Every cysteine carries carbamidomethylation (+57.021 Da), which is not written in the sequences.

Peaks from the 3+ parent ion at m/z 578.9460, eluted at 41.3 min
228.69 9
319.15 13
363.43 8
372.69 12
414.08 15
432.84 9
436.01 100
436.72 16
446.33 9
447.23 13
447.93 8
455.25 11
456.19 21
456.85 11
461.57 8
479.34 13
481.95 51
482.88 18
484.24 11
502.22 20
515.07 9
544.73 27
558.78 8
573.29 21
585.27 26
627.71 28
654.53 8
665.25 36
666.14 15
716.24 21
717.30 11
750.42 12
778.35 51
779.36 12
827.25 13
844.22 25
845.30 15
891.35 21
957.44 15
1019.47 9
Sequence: RSEEYILQMEHGSR 99%
Mods: none; Calculated mass: 1733.8155 Da; Explained intensity: 49%; Bond coverage: 8 of 13; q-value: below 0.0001; From protein: Iron-only hydrogenase maturation rSAM protein HydG (hydG, D6GSQ0); Position in protein: 457-470; Organism: Filifactor alocis; Observed mass: 1733.816 Da; Residues whose order the peaks leave open: R1-E4, G12-R14
Matched peaks:
y3 319.15
y4 456.19
y4++ 228.69
y5 585.27
y6 716.24
y7 844.22
y8 957.44
y8++ 479.34
b4 502.22
b5 665.25
b6 778.35
b7 891.35
b7++ 446.33
b8 1019.47
b4-H2O 484.24
precursor-H2O+++ 573.29
b5 iso1 666.14
y6 iso1 717.30
b6 iso1 779.36
y7 iso1 845.30

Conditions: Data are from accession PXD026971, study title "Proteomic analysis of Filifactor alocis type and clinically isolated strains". The sample originates from Filifactor alocis. Recorded for this sample: material: cells; medium: fastidious anaerobe agar; time: 3 days; extract: tryptic digest (PreOmics iST). Proteins were subjected to digestion with trypsin. The spectra come from Orbitrap Fusion, and fragmentation was by HCD. Expect fragment mass errors of up to 0.5 m/z.